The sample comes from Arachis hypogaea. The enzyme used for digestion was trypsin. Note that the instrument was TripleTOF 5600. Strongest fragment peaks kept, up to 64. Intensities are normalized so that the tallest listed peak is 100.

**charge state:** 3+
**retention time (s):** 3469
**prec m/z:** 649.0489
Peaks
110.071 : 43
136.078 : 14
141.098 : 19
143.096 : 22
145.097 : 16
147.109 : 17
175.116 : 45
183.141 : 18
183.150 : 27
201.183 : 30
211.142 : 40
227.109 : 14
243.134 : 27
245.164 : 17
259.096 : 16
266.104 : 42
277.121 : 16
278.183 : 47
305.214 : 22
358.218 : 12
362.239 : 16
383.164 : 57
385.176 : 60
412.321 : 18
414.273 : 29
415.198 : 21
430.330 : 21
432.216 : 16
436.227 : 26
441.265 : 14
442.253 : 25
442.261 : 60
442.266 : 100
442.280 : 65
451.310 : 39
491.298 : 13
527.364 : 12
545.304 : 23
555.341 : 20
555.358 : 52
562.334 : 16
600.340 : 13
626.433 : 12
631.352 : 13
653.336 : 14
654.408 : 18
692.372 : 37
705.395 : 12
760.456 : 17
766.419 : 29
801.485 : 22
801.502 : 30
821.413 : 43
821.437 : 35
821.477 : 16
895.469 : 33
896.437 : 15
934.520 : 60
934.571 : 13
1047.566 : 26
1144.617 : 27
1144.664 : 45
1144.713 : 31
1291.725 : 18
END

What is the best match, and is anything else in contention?
  [iTRAQ8plex]-HLVFPLLEFLQER (0.99)

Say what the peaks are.
b1 at 442.27 | b2 at 555.36 | b2 2+ at 278.18 | y1 at 175.12 | imm. H at 110.07 | y6 at 821.41 | y5 at 692.37 | a1 at 414.27 | y9 at 1144.62 | y8 at 1047.57 | y4 at 545.30 | b4 at 801.49 | y3-NH3 at 415.20 | y10 at 1291.73 | b3 at 654.41 | b11 2+ at 821.48 | y3 at 432.22 | a2 at 527.36 | a3 at 626.43